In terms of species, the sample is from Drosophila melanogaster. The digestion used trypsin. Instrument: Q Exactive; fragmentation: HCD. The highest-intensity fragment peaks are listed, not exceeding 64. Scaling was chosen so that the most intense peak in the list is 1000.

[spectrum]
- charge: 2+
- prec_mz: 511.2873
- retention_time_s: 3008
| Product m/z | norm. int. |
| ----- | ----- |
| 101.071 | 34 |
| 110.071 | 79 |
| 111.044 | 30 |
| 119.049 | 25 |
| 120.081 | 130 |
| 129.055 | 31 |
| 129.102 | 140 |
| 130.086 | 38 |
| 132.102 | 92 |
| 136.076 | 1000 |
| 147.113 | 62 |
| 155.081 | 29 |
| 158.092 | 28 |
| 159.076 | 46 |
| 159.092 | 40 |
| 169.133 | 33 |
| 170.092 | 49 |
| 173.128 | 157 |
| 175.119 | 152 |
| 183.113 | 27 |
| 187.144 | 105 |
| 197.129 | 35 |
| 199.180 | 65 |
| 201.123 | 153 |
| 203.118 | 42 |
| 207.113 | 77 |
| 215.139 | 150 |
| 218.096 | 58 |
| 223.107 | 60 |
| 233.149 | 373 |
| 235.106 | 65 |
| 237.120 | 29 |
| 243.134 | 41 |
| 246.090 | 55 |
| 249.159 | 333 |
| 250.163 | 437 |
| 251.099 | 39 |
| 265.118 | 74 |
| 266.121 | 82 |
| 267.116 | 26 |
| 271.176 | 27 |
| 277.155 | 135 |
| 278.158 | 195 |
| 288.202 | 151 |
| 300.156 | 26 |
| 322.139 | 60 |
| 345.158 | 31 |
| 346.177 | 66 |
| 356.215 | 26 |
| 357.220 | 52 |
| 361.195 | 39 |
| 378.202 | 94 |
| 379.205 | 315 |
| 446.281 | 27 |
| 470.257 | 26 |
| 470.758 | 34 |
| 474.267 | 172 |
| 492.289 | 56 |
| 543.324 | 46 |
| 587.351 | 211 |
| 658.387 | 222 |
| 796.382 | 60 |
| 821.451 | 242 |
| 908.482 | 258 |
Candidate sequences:
1. ISYALGEIR: near certain, 99%
Modifications: none
Explained intensity: 46%
Backbone bonds with an ion: 7 of 8
Source protein: QKR58E-1 (qkr58E-1, O44435)
Residues: 201-209
Species: Drosophila melanogaster
Neutral mass: 1020.560 Da
Peaks accounted for: 136.076 immonium Y | 158.092 y1-NH3 | 173.128 a2 | 175.119 y1 | 183.113 b2-H2O | 201.123 b2 | 207.113 YA-CO internal | 215.139 EI-CO internal | 235.106 YA internal | 243.134 EI internal | 271.176 y2-NH3 | 288.202 y2 | 300.156 LGE internal | 322.139 SYA internal | 346.177 b3-H2O | 474.267 y4 | 587.351 y5 | 658.387 y6 | 821.451 y7 | 908.482 y8